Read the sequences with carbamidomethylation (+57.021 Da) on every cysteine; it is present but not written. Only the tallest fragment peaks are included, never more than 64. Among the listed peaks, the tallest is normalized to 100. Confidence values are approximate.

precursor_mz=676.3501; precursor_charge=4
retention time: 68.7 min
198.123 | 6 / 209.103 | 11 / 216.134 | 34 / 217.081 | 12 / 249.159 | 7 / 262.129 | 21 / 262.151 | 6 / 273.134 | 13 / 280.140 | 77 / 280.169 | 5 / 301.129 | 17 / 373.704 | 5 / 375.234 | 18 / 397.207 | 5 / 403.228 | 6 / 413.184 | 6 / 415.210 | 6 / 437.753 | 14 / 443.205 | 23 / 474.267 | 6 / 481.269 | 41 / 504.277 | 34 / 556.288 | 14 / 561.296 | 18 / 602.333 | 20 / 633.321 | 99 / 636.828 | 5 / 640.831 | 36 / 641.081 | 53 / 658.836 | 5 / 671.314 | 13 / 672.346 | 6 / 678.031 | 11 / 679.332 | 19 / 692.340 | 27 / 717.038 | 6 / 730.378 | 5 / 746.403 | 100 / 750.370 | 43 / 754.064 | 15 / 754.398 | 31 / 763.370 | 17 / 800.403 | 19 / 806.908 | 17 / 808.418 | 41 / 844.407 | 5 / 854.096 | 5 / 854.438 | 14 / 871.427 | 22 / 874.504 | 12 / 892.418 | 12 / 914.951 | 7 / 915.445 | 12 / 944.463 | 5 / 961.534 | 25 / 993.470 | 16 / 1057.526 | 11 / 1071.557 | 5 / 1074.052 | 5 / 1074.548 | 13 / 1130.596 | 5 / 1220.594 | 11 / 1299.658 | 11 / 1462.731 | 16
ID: AAHYLDFERPIADLESKIEELSR
Conf.: very strong, 99%
PTMs: none | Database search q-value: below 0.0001 | From protein: Acetyl-coenzyme A carboxylase carboxyl transferase subunit alpha (accA, B8H2N7) | Taxon: Caulobacter vibrioides
Interpreted peaks: [(198.123, "int. SK-H2O"), (209.103, "int. AH"), (216.134, "int. SK"), (217.081, "int. ES"), (262.129, "b3-H2O+"), (262.151, "y2+"), (273.134, "int. HY-CO"), (280.140, "b3+"), (301.129, "int. HY"), (373.704, "y6++"), (375.234, "y3+"), (397.207, "int. PIAD"), (415.210, "a4+"), (437.753, "y7++"), (443.205, "b4+"), (481.269, "y8++"), (504.277, "y4+"), (556.288, "b5+"), (602.333, "y10++"), (633.321, "y5+"), (640.831, "y21++++"), (641.081, "y21++++ isotope"), (671.314, "b6+"), (678.031, "y17+++"), (746.403, "y6+"), (750.370, "b13++"), (754.064, "y19+++"), (754.398, "y19+++ isotope"), (806.908, "b14++"), (808.418, "y20+++"), (871.427, "b15++"), (874.504, "y7+"), (914.951, "b16++"), (915.445, "b16++ isotope"), (961.534, "y8+"), (1074.052, "y18++"), (1074.548, "y18++ isotope"), (1130.596, "y19++")]

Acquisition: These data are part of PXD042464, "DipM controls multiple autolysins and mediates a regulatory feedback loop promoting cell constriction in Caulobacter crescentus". Origin (species): Caulobacter vibrioides. Digestion of the proteins employed trypsin. Instrument and fragmentation method: Q Exactive Plus, HCD.